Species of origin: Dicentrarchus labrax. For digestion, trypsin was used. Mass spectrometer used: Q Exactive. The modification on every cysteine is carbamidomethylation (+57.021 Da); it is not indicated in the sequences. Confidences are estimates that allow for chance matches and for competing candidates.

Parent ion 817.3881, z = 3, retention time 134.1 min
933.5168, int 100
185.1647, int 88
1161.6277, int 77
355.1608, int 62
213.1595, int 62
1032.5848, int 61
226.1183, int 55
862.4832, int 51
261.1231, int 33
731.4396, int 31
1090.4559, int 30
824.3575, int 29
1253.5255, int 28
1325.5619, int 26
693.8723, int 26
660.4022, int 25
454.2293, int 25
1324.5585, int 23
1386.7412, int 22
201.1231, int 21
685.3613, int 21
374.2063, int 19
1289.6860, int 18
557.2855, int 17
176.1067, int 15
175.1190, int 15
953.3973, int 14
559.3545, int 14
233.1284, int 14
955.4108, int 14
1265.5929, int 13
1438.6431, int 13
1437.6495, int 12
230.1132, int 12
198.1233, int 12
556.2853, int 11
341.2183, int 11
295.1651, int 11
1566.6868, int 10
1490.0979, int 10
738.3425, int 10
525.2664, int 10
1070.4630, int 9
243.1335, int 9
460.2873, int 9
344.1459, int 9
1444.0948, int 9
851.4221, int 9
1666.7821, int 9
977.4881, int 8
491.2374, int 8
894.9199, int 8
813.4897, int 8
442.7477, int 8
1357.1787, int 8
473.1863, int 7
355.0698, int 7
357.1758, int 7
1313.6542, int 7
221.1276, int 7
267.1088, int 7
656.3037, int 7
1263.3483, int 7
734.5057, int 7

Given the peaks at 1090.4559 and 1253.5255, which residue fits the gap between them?
Observed difference: 163.0696. Matching residue: tyrosine (Y). Residue mass: 163.0633.

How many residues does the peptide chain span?
Peptide length = 21 residues.

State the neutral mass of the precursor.
The calculation (m/z − 1.00728) × 3 returns 2449.142 Da.

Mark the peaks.
175.1190: y1
185.1647: a2
213.1595: b2
344.1459: internal-EDV
473.1863: internal-EDVE
491.2374: y4
824.3575: y7
953.3973: y8
955.4108: y16^2+
1090.4559: y9
1253.5255: y10
1324.5585: y11
1325.5619: y11 isotope
1437.6495: y12
1438.6431: y12 isotope
1566.6868: y13

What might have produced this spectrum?
LVVTQEDVELAYHEAMMNMAR [0.99]
Probably mixed in: FTPQEVAMATVTALR (2+, m/z 817.93): y4 460.2873, y5 559.3545, y6 660.4022, y7 731.4396, y8 862.4832, y9 933.5168, y10 1032.5848, y11 1161.6277, y12 1289.6860, y13 1386.7412